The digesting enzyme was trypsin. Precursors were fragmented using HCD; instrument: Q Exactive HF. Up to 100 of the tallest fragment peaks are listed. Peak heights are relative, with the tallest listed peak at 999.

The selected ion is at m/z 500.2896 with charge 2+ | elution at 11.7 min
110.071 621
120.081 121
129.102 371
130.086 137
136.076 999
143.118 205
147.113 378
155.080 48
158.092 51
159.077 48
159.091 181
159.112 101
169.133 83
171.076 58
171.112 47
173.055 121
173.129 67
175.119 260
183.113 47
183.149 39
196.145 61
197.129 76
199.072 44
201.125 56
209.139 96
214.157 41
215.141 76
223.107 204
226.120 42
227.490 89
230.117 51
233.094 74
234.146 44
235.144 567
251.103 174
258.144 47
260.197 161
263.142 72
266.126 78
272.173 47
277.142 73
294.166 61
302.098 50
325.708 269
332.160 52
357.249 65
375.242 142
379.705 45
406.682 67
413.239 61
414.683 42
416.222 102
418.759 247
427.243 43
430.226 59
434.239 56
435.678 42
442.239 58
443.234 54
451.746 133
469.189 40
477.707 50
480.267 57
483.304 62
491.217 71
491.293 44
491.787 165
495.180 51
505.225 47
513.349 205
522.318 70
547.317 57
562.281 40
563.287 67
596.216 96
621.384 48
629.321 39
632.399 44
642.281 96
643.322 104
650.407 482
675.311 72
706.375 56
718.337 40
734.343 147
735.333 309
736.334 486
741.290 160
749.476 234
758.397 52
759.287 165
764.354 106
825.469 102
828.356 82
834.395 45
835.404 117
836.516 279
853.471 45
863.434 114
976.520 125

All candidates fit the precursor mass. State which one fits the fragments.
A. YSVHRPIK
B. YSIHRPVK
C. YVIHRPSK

Answer: A, YSVHRPIK.

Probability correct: 99%
Ions assigned:
y1: 147.113
y2: 260.197
y3: 357.249
y4: 513.349
y5: 650.407
y5²⁺: 325.708
y6: 749.476
y6²⁺: 375.242
y7: 836.516
y7²⁺: 418.759
b2: 251.103
b5: 643.322
b7: 853.471
b7²⁺: 427.243
y1-H2O: 129.102
y1-NH3: 130.086
b2-H2O: 233.094
b3-H2O: 332.160
a2: 223.107
a7: 825.469
parent-H2O²⁺: 491.293
int. SVHR: 480.267
immonium H: 110.071
immonium Y: 136.076